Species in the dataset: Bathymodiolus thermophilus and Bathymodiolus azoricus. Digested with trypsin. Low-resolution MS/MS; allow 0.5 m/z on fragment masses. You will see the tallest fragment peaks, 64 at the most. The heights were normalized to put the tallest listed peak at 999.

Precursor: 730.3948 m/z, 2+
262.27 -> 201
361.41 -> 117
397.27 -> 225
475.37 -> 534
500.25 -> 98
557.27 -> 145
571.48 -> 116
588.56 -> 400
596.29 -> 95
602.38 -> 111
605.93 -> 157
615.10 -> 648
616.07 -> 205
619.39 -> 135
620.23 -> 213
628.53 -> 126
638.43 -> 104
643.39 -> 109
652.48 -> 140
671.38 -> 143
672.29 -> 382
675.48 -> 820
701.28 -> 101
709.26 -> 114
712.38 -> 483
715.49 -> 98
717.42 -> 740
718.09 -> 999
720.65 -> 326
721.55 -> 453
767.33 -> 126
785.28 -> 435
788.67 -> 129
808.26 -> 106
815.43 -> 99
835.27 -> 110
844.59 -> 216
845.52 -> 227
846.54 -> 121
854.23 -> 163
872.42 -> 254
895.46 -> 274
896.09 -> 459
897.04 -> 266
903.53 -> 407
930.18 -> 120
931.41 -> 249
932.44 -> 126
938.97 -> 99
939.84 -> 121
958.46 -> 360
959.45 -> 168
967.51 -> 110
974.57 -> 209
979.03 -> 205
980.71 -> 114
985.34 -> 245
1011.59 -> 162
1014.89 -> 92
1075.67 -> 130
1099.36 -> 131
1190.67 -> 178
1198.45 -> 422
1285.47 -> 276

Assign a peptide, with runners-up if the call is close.
GVIDTADLSLNVSR - 99%

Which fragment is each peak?
675.48 [y6+]; 475.37 [y4+]; 721.55 [prec-H2O++]; 785.28 [b8+]; 1198.45 [b12+]; 903.53 [y8+]; 588.56 [y5+]; 672.29 [b7+]; 872.42 [b9+]; 985.34 [b10+]; 974.57 [y9+]; 262.27 [y2+]; 1190.67 [y11+]; 557.27 [b6+]; 652.48 [y12++]; 1099.36 [b11+]; 1075.67 [y10+]; 788.67 [y7+]; 767.33 [b8-H2O+]; 361.41 [y3+]; 967.51 [b10-H2O+]

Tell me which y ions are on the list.
y2, y3, y4, y5, y6, y7, y8, y9, y10, y11 and y12.